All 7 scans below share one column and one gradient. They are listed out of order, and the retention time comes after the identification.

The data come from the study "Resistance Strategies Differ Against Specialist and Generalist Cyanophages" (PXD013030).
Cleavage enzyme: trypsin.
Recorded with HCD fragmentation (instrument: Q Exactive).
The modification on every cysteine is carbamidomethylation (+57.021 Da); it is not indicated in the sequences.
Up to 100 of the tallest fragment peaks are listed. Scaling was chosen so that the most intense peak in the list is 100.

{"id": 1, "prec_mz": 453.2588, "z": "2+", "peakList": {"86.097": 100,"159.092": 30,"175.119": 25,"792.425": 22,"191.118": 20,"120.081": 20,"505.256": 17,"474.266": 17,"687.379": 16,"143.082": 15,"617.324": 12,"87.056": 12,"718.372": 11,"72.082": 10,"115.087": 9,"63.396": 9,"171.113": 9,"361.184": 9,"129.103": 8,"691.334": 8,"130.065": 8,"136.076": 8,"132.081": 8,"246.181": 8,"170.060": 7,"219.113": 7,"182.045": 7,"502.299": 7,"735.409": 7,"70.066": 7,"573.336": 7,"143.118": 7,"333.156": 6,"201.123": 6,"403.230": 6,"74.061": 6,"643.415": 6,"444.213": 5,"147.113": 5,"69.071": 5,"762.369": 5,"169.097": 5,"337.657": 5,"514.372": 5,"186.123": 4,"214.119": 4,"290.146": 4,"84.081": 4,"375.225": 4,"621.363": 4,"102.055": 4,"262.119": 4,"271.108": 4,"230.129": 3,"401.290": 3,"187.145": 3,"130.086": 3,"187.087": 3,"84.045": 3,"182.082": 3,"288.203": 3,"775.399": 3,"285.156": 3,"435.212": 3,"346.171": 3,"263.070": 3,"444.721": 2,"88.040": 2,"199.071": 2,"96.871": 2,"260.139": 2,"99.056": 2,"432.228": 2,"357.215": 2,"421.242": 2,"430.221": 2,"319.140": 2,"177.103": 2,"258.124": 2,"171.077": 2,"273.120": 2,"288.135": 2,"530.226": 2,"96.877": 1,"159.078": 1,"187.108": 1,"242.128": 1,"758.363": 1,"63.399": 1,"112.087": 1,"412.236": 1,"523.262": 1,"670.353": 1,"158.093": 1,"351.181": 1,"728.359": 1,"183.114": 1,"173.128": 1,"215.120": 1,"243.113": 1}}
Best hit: IGNFVEVK, 99%
Peak labels: 72.082 -> Imm-V, 84.045 -> Imm-E-18, 84.081 -> Imm-K-17, 86.097 -> Imm-L/I, 87.056 -> Imm-N, 102.055 -> Imm-E, 120.081 -> Imm-F, 129.103 -> y1-18, 130.086 -> y1-17, 143.118 -> a2, 147.113 -> y1, 171.113 -> b2, 246.181 -> y2, 285.156 -> b3, 319.140 -> int(GNF), 357.215 -> y3-18, 375.225 -> y3, 432.228 -> b4, 621.363 -> y5, 718.372 -> y6-17, 735.409 -> y6, 775.399 -> y7-17, 792.425 -> y7
tR = 104.8 min

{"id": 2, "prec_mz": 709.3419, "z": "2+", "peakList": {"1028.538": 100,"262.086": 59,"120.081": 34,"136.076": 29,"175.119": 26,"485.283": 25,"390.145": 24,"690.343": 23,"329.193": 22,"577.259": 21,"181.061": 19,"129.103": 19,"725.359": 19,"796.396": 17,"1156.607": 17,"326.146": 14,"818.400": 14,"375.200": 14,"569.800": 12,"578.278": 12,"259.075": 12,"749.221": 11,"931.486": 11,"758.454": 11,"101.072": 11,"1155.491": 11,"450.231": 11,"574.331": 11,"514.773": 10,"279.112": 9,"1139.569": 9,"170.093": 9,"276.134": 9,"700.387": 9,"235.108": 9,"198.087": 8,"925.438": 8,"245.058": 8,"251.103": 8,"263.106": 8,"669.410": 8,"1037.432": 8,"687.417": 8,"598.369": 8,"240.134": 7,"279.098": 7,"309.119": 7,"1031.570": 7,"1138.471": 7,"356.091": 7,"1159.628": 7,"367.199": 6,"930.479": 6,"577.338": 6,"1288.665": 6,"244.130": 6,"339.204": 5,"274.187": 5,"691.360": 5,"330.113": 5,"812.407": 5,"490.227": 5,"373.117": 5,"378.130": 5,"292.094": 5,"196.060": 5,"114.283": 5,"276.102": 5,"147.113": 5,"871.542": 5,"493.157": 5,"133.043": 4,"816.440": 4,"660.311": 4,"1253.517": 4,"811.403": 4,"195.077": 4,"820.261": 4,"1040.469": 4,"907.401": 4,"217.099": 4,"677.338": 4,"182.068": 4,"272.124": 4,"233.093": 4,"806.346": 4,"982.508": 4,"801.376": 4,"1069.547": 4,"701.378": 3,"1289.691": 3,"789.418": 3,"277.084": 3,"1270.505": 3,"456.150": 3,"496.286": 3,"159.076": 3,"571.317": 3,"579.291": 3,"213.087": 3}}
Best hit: NM(+15.99)QPLQLSDAER, 99%
Peak labels: 101.072 -> Imm-Q, 175.119 -> y1, 198.087 -> b2-64, 245.058 -> b2-17, 262.086 -> b2, 326.146 -> b3-64, 339.204 -> int(QPL), 373.117 -> b3-17, 375.200 -> y3, 390.145 -> b3, 490.227 -> y4, 514.773 -> y9^2+, 569.800 -> y10-18^2+, 577.259 -> y5, 677.338 -> prec-64^2+, 690.343 -> y6, 801.376 -> y7-17, 818.400 -> y7, 931.486 -> y8, 1028.538 -> y9, 1139.569 -> y10-17, 1156.607 -> y10
Probably co-isolated: KEQCLALGTQLR (2+, m/z 708.89): 574.331 -> y5, 687.417 -> y6, 758.454 -> y7, 871.542 -> y8, 1031.570 -> y9, 1159.628 -> y10, 1288.665 -> y11
tR = 99.8 min

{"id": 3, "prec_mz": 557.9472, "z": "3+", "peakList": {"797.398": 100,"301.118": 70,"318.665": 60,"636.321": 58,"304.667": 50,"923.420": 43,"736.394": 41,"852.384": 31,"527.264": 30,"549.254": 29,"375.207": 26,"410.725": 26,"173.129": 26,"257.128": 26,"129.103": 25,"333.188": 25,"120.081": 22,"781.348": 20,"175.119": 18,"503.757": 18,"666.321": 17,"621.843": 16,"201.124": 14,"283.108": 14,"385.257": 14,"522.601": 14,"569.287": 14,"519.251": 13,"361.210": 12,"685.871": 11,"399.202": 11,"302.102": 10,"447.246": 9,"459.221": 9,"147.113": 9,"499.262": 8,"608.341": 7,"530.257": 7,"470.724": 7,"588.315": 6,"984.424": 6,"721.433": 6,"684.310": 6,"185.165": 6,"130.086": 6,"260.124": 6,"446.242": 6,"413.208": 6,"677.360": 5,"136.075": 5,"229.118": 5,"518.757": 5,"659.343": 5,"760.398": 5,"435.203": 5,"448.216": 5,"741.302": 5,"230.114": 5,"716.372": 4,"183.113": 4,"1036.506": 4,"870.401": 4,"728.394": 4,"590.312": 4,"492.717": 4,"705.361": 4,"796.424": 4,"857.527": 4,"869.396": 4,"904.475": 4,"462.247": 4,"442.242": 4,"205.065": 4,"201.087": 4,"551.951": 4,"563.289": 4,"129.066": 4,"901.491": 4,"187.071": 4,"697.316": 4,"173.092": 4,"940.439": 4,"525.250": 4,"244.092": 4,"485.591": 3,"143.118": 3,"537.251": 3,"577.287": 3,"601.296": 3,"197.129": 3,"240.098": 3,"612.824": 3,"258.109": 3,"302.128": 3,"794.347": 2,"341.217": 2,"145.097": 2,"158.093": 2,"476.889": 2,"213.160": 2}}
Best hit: LRGDGHIAADFADGTR, 99%
Peak labels: 120.081 -> Imm-F, 158.093 -> y1-17, 175.119 -> y1, 244.092 -> int(ADG), 258.109 -> int(AAD), 318.665 -> b6^2+, 333.188 -> y3, 375.207 -> b7^2+, 410.725 -> b8^2+, 442.242 -> b4, 446.242 -> b9^2+, 448.216 -> y4, 499.262 -> b5, 503.757 -> b10^2+, 518.757 -> y10^2+, 519.251 -> y5, 577.287 -> b11^2+, 636.321 -> b6, 666.321 -> y6, 781.348 -> y7, 852.384 -> y8, 923.420 -> y9, 1036.506 -> y10
tR = 93.3 min

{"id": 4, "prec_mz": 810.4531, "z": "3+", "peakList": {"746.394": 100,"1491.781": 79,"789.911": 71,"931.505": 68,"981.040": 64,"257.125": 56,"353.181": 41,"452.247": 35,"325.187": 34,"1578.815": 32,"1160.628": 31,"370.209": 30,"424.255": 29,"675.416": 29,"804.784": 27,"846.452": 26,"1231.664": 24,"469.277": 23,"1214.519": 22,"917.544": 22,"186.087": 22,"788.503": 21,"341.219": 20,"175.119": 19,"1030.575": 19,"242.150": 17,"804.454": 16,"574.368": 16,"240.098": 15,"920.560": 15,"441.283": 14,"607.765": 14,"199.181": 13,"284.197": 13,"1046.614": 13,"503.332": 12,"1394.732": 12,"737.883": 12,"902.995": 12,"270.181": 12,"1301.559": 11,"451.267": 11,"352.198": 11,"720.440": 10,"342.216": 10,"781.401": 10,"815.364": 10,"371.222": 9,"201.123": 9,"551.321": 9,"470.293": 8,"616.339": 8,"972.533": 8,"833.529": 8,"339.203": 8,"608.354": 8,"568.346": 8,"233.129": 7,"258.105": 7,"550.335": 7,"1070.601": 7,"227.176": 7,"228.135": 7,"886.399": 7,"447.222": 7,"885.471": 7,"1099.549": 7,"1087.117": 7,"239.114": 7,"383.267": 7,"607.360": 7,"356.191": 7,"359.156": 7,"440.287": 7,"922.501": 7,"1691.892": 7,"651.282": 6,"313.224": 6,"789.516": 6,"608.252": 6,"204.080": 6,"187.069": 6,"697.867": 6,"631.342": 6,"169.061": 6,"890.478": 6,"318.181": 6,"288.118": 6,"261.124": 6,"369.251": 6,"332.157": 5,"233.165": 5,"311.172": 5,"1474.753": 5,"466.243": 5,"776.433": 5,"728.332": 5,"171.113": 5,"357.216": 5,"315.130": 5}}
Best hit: QGALVVGLLSPYANEELTASLKR, 99%
Peak labels: 169.061 -> b2-17, 171.113 -> int(GL), 175.119 -> y1, 186.087 -> b2, 199.181 -> int(LL-28), 201.123 -> int(LS), 227.176 -> int(LL), 233.129 -> int(PY-28), 239.114 -> b3-18, 240.098 -> b3-17, 242.150 -> int(GAL), 257.125 -> b3, 261.124 -> int(PY), 270.181 -> int(VGL), 284.197 -> int(ALV), 315.130 -> int(ANE), 341.219 -> int(GALV), 342.216 -> a4, 352.198 -> b4-18, 353.181 -> b4-17, 369.251 -> int(LVVG), 370.209 -> b4, 383.267 -> int(ALVV), 441.283 -> a5, 451.267 -> b5-18, 452.247 -> b5-17, 469.277 -> b5, 503.332 -> y4, 550.335 -> b6-18, 551.321 -> b6-17, 568.346 -> b6, 574.368 -> y5, 607.360 -> b7-18, 616.339 -> y11^2+, 675.416 -> y6, 697.867 -> y12^2+, 720.440 -> b8-18, 737.883 -> y13-17^2+, 746.394 -> y13^2+, 781.401 -> y14-17^2+, 788.503 -> y7, 789.911 -> y14^2+, 804.454 -> prec-18^3+, 804.784 -> prec-17^3+, 833.529 -> b9-18, 846.452 -> y15^2+, 902.995 -> y16^2+, 917.544 -> y8, 920.560 -> b10-18, 922.501 -> y17-18^2+, 931.505 -> y17^2+, 972.533 -> y18-17^2+, 981.040 -> y18^2+, 1030.575 -> y19^2+, 1087.117 -> y20^2+, 1160.628 -> y10, 1231.664 -> y11, 1394.732 -> y12, 1474.753 -> y13-17, 1491.781 -> y13, 1578.815 -> y14, 1691.892 -> y15
tR = 202.4 min

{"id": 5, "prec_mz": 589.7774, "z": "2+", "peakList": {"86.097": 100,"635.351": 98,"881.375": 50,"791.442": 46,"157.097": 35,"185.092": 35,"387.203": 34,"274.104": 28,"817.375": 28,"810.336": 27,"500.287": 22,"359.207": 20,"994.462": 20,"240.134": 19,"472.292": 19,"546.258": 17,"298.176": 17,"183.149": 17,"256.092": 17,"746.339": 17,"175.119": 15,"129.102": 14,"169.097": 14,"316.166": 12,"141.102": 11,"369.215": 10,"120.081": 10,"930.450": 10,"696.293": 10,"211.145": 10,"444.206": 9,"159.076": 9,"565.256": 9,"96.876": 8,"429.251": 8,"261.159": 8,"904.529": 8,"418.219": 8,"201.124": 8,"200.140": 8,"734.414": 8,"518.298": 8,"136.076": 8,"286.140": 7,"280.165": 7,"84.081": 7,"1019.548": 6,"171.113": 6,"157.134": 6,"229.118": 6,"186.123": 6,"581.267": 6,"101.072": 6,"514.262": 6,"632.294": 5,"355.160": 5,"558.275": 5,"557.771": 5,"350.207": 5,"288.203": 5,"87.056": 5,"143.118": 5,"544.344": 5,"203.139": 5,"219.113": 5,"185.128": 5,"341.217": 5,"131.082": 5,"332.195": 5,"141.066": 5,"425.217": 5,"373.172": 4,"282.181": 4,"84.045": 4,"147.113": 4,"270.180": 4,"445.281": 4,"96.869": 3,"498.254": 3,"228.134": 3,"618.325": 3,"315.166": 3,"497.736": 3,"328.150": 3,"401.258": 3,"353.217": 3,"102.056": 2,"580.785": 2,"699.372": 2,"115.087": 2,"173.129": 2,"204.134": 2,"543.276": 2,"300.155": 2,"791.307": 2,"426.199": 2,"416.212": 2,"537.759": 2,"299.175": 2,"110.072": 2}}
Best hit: SPIANMM(+15.99)GWR, 95%
Peak labels: 86.097 -> Imm-L/I, 87.056 -> Imm-N, 157.097 -> a2, 175.119 -> y1, 185.092 -> b2, 270.180 -> a3, 280.165 -> b3-18, 282.181 -> int(PIA), 298.176 -> b3, 341.217 -> a4, 369.215 -> b4, 418.219 -> y3, 497.736 -> y8^2+, 514.262 -> y9-64^2+, 546.258 -> y9^2+, 565.256 -> y4, 581.267 -> prec-17^2+, 632.294 -> y5-64, 696.293 -> y5, 746.339 -> y6-64, 810.336 -> y6, 817.375 -> y7-64, 881.375 -> y7, 994.462 -> y8
tR = 128.1 min

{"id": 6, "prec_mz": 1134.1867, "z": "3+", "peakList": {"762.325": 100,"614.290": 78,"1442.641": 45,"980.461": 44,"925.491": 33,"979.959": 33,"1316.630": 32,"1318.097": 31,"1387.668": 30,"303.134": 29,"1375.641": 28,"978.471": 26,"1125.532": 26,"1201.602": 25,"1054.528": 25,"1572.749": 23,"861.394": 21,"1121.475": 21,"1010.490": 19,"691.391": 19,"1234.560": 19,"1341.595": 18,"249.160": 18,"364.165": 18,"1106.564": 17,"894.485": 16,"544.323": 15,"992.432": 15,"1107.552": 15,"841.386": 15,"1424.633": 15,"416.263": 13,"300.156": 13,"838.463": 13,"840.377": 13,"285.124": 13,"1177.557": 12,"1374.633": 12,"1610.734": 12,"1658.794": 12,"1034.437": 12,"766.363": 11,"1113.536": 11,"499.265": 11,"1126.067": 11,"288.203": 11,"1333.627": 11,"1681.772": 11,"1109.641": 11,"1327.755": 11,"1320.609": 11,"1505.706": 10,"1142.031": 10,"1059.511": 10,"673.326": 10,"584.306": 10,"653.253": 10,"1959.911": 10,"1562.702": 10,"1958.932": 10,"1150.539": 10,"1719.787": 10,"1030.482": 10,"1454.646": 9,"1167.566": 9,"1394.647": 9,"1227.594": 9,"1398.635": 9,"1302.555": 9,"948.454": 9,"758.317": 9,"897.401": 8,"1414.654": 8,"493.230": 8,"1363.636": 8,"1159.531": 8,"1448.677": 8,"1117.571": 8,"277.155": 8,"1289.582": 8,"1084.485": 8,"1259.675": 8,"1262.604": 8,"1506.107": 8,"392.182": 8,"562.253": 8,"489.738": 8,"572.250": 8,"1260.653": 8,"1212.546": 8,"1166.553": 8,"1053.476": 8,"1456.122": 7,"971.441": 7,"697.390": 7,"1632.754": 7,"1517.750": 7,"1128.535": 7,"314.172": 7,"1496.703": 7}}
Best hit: DRGGLDPEGLDSETPAAM(+15.99)GQADFESFFQQIR, 99%
Peak labels: 288.203 -> y2, 300.156 -> int(EGL), 416.263 -> y3, 499.265 -> b5, 544.323 -> y4, 572.250 -> int(PAAM(+15.99)GQ), 614.290 -> b6, 691.391 -> y5, 838.463 -> y6, 841.386 -> b17^2+, 897.401 -> b9, 925.491 -> y7, 971.441 -> y17-17^2+, 979.959 -> y17^2+, 980.461 -> y17^2+ iso1, 1010.490 -> b10, 1030.482 -> y18^2+, 1054.528 -> y8, 1125.532 -> b11, 1201.602 -> y9, 1212.546 -> b12, 1316.630 -> y10, 1341.595 -> b13, 1387.668 -> y11, 1414.654 -> a14, 1424.633 -> b14-18, 1442.641 -> b14, 1572.749 -> y13, 1610.734 -> b16, 1681.772 -> b17, 1719.787 -> y14
tR = 225.2 min

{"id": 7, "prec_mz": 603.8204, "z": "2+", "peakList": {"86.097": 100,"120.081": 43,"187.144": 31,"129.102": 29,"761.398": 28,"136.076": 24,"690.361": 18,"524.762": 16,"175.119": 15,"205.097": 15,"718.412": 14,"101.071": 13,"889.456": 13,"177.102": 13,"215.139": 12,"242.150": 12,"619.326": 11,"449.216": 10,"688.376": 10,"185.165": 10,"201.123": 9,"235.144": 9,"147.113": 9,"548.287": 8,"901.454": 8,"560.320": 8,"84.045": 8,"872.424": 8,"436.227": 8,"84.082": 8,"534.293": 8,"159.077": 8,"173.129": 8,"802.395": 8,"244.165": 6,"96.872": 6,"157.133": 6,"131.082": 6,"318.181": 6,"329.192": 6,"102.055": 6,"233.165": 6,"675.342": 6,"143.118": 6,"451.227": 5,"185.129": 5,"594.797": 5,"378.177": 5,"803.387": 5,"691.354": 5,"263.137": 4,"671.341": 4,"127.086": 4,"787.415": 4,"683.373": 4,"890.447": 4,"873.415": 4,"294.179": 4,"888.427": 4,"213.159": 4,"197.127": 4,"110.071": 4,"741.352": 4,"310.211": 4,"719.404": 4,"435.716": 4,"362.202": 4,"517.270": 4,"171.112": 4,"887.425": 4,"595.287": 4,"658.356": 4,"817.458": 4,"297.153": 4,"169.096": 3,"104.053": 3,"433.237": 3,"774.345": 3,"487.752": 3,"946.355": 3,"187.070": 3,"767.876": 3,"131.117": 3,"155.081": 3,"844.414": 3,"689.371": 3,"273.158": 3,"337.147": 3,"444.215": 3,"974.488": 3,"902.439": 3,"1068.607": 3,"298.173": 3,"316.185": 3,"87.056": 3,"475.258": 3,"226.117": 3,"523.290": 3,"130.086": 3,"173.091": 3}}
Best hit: GFIQAAAVACAK, 99%
Peak labels: 84.045 -> Imm-Q-17, 84.082 -> Imm-K-17, 86.097 -> Imm-L/I, 101.071 -> Imm-Q, 120.081 -> Imm-F, 129.102 -> y1-18, 130.086 -> y1-17, 147.113 -> y1, 177.102 -> a2, 201.123 -> y2-17, 205.097 -> b2, 242.150 -> int(AAV), 318.181 -> b3, 378.177 -> y3, 449.216 -> y4, 548.287 -> y5, 619.326 -> y6, 690.361 -> y7, 761.398 -> y8, 872.424 -> y9-17, 889.456 -> y9
tR = 122.3 min